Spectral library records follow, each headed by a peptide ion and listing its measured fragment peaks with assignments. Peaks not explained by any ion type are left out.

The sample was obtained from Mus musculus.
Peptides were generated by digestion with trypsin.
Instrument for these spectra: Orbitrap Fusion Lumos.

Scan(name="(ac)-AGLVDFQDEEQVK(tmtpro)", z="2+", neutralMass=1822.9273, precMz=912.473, peaks=[(120.080,0.10,"immonium F"),(143.117,0.08,"int. GL-28"),(171.076,0.04,"b(2)"),(171.112,0.06,"int. GL"),(235.107,0.07,"int. DF-28"),(244.092,0.06,"int. QD"),(256.165,0.41,"a(3)"),(263.102,0.04,"int. DF"),(276.134,0.07,"int. FQ"),(284.160,0.96,"b(3)"),(305.214,0.10,"whole tag"),(328.186,0.04,"int. LVD"),(383.229,0.23,"b(4)"),(391.161,0.07,"int. DFQ"),(451.320,1.00,"y(1)"),(498.256,0.10,"b(5)"),(502.179,0.04,"int. QDEE"),(506.188,0.04,"int. DFQD"),(550.388,0.43,"y(2)"),(660.435,0.03,"y(3)-18"),(661.420,0.10,"y(3)-17"),(678.447,0.22,"y(3)"),(789.475,0.05,"y(4)-18"),(807.489,0.19,"y(4)"),(918.521,0.05,"y(5)-18"),(936.531,0.12,"y(5)"),(1051.557,0.23,"y(6)"),(1161.606,0.04,"y(7)-18"),(1179.615,0.09,"y(7)"),(1326.685,0.04,"y(8)"),(1441.714,0.07,"y(9)")])
Estimated confidence: confident

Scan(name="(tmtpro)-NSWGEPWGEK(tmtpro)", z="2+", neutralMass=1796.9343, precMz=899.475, peaks=[(256.144,0.04,"int. PW-28"),(284.139,0.04,"int. PW"),(305.214,0.18,"whole tag"),(391.263,0.07,"a(1)"),(419.257,0.32,"b(1)"),(451.320,0.37,"y(1)"),(470.203,0.06,"int. WGEP"),(478.295,0.09,"a(2)"),(488.279,0.04,"b(2)-18"),(506.289,0.28,"b(2)"),(580.362,0.12,"y(2)"),(637.384,0.47,"y(3)"),(664.374,0.17,"a(3)"),(674.359,0.05,"b(3)-18"),(692.368,0.19,"b(3)"),(749.389,0.22,"b(4)"),(823.463,0.13,"y(4)"),(850.438,0.24,"a(5)"),(878.432,0.76,"b(5)"),(902.505,0.04,"y(5)-18"),(920.517,1.00,"y(5)"),(975.485,0.06,"b(6)"),(1031.547,0.04,"y(6)-18"),(1049.559,0.05,"y(6)"),(1106.579,0.17,"y(7)"),(1133.568,0.07,"a(7)"),(1161.565,0.08,"b(7)"),(1218.586,0.04,"b(8)"),(1292.658,0.05,"y(8)"),(1347.630,0.07,"b(9)"),(1379.690,0.06,"y(9)")])
Estimated confidence: confident

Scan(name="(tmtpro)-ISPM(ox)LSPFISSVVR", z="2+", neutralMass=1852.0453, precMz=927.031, peaks=[(120.080,0.15,"immonium F"),(175.119,0.31,"y(1)"),(305.214,0.88,"whole tag"),(390.303,0.55,"a(1)"),(418.298,1.00,"b(1)"),(460.288,0.19,"y(4)"),(505.330,0.85,"b(2)"),(602.382,0.18,"b(3)"),(904.523,0.26,"y(8)"),(991.556,0.19,"y(9)"),(1284.734,0.39,"y(12)-64"),(1371.767,0.36,"y(13)-64")])
Estimated confidence: confident

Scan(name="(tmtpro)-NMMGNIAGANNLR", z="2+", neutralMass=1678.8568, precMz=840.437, peaks=[(158.092,0.13,"y(1)-17"),(175.119,0.67,"y(1)"),(288.203,0.20,"y(2)"),(305.214,0.23,"whole tag"),(385.219,0.23,"y(3)-17"),(391.262,0.16,"a(1)"),(402.245,0.13,"y(3)"),(419.257,0.95,"b(1)"),(499.262,0.31,"y(4)-17"),(516.288,0.12,"y(4)"),(522.302,0.22,"a(2)"),(550.297,0.62,"b(2)"),(587.325,0.13,"y(5)"),(644.346,0.32,"y(6)"),(653.343,0.14,"a(3)"),(681.336,0.40,"b(3)"),(715.384,0.45,"y(7)"),(738.358,0.24,"b(4)"),(824.405,0.13,"a(5)"),(828.467,0.27,"y(8)"),(852.400,1.00,"b(5)"),(925.484,0.18,"y(9)-17"),(942.509,0.20,"y(9)"),(965.485,0.65,"b(6)"),(999.531,0.74,"y(10)"),(1036.521,0.28,"b(7)"),(1093.543,0.18,"b(8)"),(1130.570,0.56,"y(11)"),(1261.611,0.57,"y(12)"),(1375.651,0.28,"b(11)-17")])
Estimated confidence: confident

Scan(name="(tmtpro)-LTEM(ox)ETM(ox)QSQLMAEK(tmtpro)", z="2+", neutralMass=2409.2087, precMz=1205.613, peaks=[(305.214,0.46,"whole tag"),(390.304,0.39,"a(1)"),(418.298,0.97,"b(1)"),(451.320,1.00,"y(1)"),(519.346,0.40,"b(2)"),(580.362,0.58,"y(2)"),(620.392,0.12,"a(3)"),(648.389,0.50,"b(3)"),(651.399,0.86,"y(3)"),(731.426,0.26,"b(4)-64"),(782.440,0.53,"y(4)"),(795.423,0.14,"b(4)"),(860.470,0.29,"b(5)-64"),(895.525,0.29,"y(5)"),(924.466,0.15,"b(5)"),(961.513,0.23,"b(6)-64"),(1023.580,0.14,"y(6)"),(1025.508,0.10,"b(6)"),(1108.555,0.11,"b(7)-64"),(1110.613,0.26,"y(7)"),(1236.617,0.09,"b(8)-64"),(1238.666,0.12,"y(8)"),(1321.711,0.11,"y(9)-64"),(1451.705,0.10,"b(10)-64")])
Estimated confidence: confident